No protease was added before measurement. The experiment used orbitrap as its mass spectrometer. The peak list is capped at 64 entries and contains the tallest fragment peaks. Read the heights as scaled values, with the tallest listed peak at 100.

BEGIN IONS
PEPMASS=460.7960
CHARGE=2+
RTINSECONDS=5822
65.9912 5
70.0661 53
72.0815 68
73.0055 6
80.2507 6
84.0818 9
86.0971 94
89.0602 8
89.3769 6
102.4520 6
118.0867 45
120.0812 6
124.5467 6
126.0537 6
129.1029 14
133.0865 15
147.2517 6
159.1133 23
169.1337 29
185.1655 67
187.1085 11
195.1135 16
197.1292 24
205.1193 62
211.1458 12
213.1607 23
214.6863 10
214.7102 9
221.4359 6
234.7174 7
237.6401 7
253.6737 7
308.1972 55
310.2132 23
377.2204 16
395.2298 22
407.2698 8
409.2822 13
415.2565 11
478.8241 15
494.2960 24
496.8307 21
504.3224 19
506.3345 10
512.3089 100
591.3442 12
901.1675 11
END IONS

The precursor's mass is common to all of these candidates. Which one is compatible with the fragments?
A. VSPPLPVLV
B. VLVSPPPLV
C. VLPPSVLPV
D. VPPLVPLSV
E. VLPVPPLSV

E, peptide VLPVPPLSV.

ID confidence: confident, 99%
Fragment assignments: y1 = 118.0867, y2 = 205.1193, y4 = 415.2565, y5 = 512.3089, b2 = 213.1607, b3 = 310.2132, b4 = 409.2822, b5 = 506.3345, y2-H2O = 187.1085, y5-H2O = 494.2960, a2 = 185.1655, int PV-CO = 169.1337, int PP = 195.1135, int PV = 197.1292, int LP = 211.1458, int PPL = 308.1972, int PPLS = 395.2298, int LPVP = 407.2698, int PVPPL = 504.3224, imm(P) = 70.0661, imm(V) = 72.0815, imm(L/I) = 86.0971